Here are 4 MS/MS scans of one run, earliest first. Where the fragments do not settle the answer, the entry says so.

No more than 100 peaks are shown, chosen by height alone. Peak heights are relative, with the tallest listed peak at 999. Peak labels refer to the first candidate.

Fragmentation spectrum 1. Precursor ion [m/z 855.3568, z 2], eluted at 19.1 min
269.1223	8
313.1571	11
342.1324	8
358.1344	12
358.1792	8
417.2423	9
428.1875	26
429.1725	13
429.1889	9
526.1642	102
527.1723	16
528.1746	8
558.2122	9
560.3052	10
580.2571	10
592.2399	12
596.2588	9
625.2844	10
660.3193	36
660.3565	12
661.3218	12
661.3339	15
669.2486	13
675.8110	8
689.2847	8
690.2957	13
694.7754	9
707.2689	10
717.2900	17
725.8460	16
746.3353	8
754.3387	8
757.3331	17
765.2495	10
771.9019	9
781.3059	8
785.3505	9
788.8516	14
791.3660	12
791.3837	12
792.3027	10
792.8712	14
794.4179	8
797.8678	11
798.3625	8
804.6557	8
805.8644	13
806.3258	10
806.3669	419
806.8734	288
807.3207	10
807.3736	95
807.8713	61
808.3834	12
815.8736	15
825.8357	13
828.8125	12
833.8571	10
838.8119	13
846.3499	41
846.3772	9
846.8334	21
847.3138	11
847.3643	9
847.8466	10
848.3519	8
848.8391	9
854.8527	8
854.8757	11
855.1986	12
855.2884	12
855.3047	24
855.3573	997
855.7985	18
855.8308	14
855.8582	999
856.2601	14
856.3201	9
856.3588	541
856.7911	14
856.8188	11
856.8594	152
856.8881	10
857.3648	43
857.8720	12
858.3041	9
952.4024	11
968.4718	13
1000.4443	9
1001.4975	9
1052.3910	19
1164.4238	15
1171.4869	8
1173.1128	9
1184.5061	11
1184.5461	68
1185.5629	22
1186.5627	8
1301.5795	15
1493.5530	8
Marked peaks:
417.2423: y3 +IER
660.3193: y5 +NE
1184.5461: y11
526.1642: b4
1164.4238: b11
757.3331: y6-18
313.1571: b3-98
428.1875: b4-98
952.4024: b10-98
694.7754: b13-18^2
806.3669: precursor-98^2
846.3499: precursor-18^2
846.8334: precursor-17^2
855.3573: precursor^2
358.1344: internal-AGDN
429.1889: b4-98 M+1
527.1723: b4 M+1
528.1746: b4 M+2
661.3218: y5 M+1
806.8734: precursor-98^2 M+1
807.3736: precursor-98^2 M+2
807.8713: precursor-98^2 M+3
855.8582: precursor^2 M+1
856.3588: precursor^2 M+2
856.8594: precursor^2 M+3
Possible identities:
#1 RSS[+79.9663]DPSPAGDNEIER | 45%
#2 RS[+79.9663]SDPSPAGDNEIER | 45%
The doubt is over which residue is modified.

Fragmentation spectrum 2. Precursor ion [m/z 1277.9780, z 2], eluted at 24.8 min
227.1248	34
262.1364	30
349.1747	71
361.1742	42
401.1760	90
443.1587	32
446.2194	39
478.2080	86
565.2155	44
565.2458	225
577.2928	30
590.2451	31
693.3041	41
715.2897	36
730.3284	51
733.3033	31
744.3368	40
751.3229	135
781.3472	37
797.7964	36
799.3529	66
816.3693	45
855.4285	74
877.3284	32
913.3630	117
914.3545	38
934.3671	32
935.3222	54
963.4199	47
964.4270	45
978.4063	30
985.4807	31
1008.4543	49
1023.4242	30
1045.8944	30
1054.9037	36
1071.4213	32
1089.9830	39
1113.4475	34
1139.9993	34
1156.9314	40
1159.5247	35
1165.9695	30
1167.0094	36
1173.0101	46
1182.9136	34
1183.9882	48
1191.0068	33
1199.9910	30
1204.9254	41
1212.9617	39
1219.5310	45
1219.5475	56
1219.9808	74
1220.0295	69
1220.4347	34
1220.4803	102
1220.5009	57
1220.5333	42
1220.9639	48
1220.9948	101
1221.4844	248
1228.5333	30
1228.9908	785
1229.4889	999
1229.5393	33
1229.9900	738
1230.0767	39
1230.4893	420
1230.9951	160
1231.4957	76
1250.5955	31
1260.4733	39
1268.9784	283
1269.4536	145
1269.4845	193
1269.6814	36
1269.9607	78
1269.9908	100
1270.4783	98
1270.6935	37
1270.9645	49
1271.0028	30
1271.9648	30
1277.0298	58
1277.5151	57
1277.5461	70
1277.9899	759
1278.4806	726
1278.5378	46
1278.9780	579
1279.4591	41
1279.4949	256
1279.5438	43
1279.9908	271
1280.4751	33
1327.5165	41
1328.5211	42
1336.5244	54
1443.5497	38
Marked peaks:
262.1364: y2 +DK
349.1747: y3 +S
478.2080: y4 +E
565.2458: y5 +S
693.3041: y6 +Q
1023.4242: y9 +C[+57.0215]LG
1327.5165: y12 +SGC[+57.0215]
401.1760: b3 +ERD
730.3284: b6 +SEL
1204.9254: b21^2
733.3033: y7-17
799.3529: b7-98
797.7964: b14-98^2
1054.9037: b19-98^2
1228.9908: precursor-98^2
1268.9784: precursor-18^2
1269.4536: precursor-17^2
1229.4889: precursor-98^2 M+1
1229.9900: precursor-98^2 M+2
1230.4893: precursor-98^2 M+3
1269.4845: precursor-18^2 M+1
1269.9607: precursor-17^2 M+1
1269.9908: precursor-18^2 M+2
1328.5211: y12 M+1
Possible identities:
#1 ERDSELS[+79.9663]DTDSGC[+57.0215]C[+57.0215]LGQSESDK | 70%
#2 ERDSELSDT[+79.9663]DSGC[+57.0215]C[+57.0215]LGQSESDK | 25%
The doubt is over which residue is modified.

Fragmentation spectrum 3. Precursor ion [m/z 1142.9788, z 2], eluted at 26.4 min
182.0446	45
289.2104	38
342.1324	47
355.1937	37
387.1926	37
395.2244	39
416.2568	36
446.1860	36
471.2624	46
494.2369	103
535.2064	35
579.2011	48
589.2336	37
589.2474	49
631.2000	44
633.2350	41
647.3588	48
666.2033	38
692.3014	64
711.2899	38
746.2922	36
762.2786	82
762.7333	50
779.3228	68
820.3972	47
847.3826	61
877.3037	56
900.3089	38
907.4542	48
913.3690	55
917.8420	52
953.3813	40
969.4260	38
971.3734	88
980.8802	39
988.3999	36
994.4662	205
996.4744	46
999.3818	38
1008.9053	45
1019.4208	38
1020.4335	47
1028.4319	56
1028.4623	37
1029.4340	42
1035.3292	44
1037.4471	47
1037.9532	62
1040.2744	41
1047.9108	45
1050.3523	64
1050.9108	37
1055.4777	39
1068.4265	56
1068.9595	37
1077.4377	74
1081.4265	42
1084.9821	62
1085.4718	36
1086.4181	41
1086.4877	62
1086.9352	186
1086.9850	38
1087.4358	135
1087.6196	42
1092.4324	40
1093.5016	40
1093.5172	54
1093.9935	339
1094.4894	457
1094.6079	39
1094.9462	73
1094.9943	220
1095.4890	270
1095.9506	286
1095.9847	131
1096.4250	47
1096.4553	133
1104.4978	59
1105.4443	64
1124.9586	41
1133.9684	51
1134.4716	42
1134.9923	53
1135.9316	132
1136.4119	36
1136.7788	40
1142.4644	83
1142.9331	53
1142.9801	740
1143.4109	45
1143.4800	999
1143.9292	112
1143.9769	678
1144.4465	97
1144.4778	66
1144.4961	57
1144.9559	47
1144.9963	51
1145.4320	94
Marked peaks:
416.2568: y3 +QIR
820.3972: y7
907.4542: y8 +S
994.4662: y9 +S
1086.4181: y19^2
494.2369: b4
877.3037: b7 +S[+79.9663]ES
999.3818: b18^2
847.3826: y16-98^2
1008.9053: y18-18^2
1037.4471: y19-98^2
1077.4377: y19-18^2
692.3014: b6-98
779.3228: b7-98
1093.9935: precursor-98^2
1133.9684: precursor-18^2
1142.9801: precursor^2
446.1860: internal-STEQ
1037.9532: y19-98^2 M+1
1094.4894: precursor-98^2 M+1
1094.9943: precursor-98^2 M+2
1095.4890: precursor-98^2 M+3
1134.4716: precursor-18^2 M+1
1143.4800: precursor^2 M+1
1143.9769: precursor^2 M+2
1144.4778: precursor^2 M+3
Possible identities:
#1 IHQDS[+79.9663]ESGDELSSSSTEQIR | 55%
#2 IHQDSES[+79.9663]GDELSSSSTEQIR | 45%
The doubt is over which residue is modified.

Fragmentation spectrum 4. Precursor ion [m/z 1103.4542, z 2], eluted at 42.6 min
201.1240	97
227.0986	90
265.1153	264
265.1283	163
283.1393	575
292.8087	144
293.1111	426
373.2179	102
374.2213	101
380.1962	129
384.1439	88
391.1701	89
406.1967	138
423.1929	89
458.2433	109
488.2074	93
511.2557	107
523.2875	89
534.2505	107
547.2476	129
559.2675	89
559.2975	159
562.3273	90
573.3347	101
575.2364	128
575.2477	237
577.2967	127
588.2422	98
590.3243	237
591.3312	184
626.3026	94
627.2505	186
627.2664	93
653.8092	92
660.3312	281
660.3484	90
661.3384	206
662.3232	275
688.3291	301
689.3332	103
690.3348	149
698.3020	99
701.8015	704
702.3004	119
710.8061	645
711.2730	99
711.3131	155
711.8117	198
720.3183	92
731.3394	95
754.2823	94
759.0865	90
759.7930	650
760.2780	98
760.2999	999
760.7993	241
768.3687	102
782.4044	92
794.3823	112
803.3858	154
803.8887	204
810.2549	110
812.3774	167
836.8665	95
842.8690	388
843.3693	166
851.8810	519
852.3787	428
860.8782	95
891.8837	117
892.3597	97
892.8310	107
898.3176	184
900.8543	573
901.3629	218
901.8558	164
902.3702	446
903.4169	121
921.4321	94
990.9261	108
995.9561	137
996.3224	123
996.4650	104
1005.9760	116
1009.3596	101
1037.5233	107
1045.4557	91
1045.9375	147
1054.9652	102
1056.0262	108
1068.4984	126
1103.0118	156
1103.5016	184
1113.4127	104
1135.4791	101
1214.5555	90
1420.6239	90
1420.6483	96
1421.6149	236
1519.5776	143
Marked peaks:
373.2179: y3 +PTR
627.2505: y5 +SS[+79.9663]
996.3224: y8 +S[+79.9663]SD
711.2730: y12^2
759.7930: y13^2 +P
900.8543: y16^2 +PGQ
293.1111: b2 +EY
406.1967: b3 +I
688.3291: b6 +PGQ
731.3394: y7-98
898.3176: y8-98
1113.4127: y10-98
1420.6239: y13-98
710.8061: y13-98^2
851.8810: y16-98^2
892.3597: y16-17^2
768.3687: b7-17
265.1153: a2
660.3312: a6
283.1393: internal-PGQ
523.2875: internal-PPLSQ
661.3384: a6 M+1
689.3332: b6 M+1
711.3131: y13-98^2 M+1
711.8117: y13-98^2 M+2
760.2999: y13^2 M+1
760.7993: y13^2 M+2
852.3787: y16-98^2 M+1
901.3629: y16^2 M+1
Possible identities:
#1 EYIPGQPPLSQS[+79.9663]SDSS[+79.9663]PTR | 55%
#2 EYIPGQPPLSQS[+79.9663]SDS[+79.9663]SPTR | 25%
#3 EYIPGQPPLSQSS[+79.9663]DSS[+79.9663]PTR | 10%
The doubt is over which residue is modified.

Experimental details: Sampled organism(s): Homo sapiens. The proteins underwent trypsin digestion. Data were collected on autoflex.